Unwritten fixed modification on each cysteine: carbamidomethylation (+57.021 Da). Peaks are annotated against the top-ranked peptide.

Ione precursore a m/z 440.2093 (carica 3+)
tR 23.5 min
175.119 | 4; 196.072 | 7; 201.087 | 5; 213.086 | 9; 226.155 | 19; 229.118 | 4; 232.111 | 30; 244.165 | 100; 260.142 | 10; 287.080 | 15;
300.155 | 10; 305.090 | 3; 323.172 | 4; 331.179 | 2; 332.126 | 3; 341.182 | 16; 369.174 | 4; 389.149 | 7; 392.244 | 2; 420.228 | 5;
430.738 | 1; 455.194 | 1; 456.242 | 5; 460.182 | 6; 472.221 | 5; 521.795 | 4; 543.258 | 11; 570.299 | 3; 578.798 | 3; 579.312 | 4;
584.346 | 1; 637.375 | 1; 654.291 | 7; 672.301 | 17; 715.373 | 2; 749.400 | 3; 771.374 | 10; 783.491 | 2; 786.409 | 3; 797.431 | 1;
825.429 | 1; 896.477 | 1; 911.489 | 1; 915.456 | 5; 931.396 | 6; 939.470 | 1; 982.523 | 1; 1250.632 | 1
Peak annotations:
244.165 y(2) +PK
456.242 y(4) +PD
584.346 y(5) +K
715.373 y(6) +M
786.409 y(7) +A
915.456 y(8) +E
305.090 b(3) +GSC
226.155 y(2)-H2O
341.182 y(3)-H2O
287.080 b(3)-H2O
201.087 int(EA)
213.086 int(PD)
229.118 int(VE)
260.142 int(MK)
300.155 int(VEA)
331.179 int(AMK)
332.126 int(EAM)
389.149 int(CVE)
460.182 int(CVEA)
472.221 int(MKPD)
Proposed sequence: GSCVEAMKPDPK
Reliability: firm
Monoisotopic mass: 1317.6057 Da; Error: +0.3 ppm; Backbone bonds with an ion: 7 of 11; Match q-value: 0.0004; Residues the ladder does not order: G1-C3, P9-D10, P11-K12

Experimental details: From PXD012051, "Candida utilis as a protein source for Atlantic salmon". The sample under study is from Salmo salar. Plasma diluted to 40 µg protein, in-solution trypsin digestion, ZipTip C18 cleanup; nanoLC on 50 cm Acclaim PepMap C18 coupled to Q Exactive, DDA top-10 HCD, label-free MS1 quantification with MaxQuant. Sample details: material: blood plasma. Proteins were subjected to digestion with trypsin. The instrument used was Q Exactive.